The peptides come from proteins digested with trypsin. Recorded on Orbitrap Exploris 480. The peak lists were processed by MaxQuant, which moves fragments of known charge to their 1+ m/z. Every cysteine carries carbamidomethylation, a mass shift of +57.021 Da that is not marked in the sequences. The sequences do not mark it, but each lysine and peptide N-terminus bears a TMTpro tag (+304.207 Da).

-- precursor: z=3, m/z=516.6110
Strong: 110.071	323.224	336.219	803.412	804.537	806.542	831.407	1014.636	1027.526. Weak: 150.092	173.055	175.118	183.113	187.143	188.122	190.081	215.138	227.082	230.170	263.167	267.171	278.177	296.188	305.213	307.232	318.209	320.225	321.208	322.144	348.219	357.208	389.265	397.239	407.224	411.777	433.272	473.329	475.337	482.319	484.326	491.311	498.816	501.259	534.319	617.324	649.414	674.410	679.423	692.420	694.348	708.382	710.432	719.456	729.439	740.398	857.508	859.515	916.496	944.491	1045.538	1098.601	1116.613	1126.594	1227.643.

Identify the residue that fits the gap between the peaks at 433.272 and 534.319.
Delta = 101.047; match: threonine (T) (residue mass 101.048).

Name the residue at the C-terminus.
That is asparagine (N).

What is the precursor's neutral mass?
The value is 1546.811 Da, the product of (m/z − 1.00728) and 3.

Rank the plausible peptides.
QTCHITVTLGN
Est. probability: 0.99
Other contenders: none found

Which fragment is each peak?
110.071 imm(H), 173.055 y2-NH3, 190.081 y2, 305.213 cleaved tag, 433.272 b1, 534.319 b2, 694.348 b3, 708.382 b10^2, 803.412 a4, 831.407 b4, 916.496 a5, 944.491 b5, 1027.526 b6-H2O, 1045.538 b6, 1126.594 b7-H2O, 1227.643 b8-H2O

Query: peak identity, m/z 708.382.
m/z 708.382 is assigned as b10^2, that is, the first 10 residues (QTCHITVTLG), charge 2+.

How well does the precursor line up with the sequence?
The calculated m/z equals 516.6105; accordingly, the error equals +0.9 ppm.

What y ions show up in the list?
y2.